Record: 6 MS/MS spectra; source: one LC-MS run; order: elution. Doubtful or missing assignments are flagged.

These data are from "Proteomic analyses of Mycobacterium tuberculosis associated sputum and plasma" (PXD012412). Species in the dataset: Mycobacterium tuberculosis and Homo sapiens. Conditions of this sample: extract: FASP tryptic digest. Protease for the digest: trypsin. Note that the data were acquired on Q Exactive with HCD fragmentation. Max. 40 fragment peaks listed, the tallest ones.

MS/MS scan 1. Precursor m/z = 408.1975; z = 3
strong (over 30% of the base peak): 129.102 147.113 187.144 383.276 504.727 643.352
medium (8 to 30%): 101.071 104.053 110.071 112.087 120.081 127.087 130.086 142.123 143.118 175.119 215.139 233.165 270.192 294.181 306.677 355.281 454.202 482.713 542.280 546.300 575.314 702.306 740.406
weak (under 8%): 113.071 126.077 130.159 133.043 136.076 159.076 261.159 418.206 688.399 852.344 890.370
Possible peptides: {"TITGMC[+57.0215]NNRR": "90%"}
Peak labels: y1 = 175.12, y7 2+ = 454.20, y8 2+ = 504.73, b2 = 215.14, y4-NH3 = 542.28, y5-NH3 = 702.31, y7-NH3 = 890.37, a2 = 187.14, immonium M = 104.05, immonium R-NH3 = 112.09, immonium C(cam) = 133.04

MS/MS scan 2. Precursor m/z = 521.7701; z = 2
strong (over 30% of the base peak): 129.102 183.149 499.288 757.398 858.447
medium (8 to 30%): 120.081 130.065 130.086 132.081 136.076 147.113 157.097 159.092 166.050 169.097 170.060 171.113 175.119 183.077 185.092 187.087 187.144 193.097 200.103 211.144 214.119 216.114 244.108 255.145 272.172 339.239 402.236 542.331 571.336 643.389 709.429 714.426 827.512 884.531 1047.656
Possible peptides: {"SPTGEWLPR": "99%"}
Peak labels: y1 = 175.12, y2 = 272.17, y4 = 571.34, y6 = 757.40, y7 = 858.45, b2 = 185.09, y2-NH3 = 255.15, a2 = 157.10, immonium W = 159.09

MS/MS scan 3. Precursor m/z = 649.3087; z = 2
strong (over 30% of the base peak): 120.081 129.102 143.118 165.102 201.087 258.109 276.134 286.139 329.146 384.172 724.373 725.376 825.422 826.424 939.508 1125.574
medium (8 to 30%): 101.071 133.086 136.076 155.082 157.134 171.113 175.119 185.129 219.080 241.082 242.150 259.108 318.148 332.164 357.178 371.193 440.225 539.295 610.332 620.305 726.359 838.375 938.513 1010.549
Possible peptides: unknown

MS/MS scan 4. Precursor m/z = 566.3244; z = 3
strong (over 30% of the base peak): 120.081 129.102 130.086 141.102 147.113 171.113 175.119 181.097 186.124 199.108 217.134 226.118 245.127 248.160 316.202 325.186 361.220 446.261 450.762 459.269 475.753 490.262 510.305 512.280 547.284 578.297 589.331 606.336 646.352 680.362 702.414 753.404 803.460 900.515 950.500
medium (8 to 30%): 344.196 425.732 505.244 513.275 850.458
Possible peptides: no reliable match

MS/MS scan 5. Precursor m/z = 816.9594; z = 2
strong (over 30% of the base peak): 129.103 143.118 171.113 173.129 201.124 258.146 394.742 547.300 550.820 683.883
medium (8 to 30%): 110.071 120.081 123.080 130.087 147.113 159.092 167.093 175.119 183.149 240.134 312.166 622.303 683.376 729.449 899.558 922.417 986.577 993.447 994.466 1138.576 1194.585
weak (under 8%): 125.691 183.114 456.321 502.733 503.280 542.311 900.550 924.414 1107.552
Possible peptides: none found

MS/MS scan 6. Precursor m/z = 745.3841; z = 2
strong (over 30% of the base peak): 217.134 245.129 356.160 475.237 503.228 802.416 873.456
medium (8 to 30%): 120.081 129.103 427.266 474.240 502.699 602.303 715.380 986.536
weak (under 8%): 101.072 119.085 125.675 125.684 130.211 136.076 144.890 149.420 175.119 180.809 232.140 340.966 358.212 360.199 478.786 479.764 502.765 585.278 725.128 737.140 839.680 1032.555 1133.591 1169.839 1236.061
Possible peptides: unidentified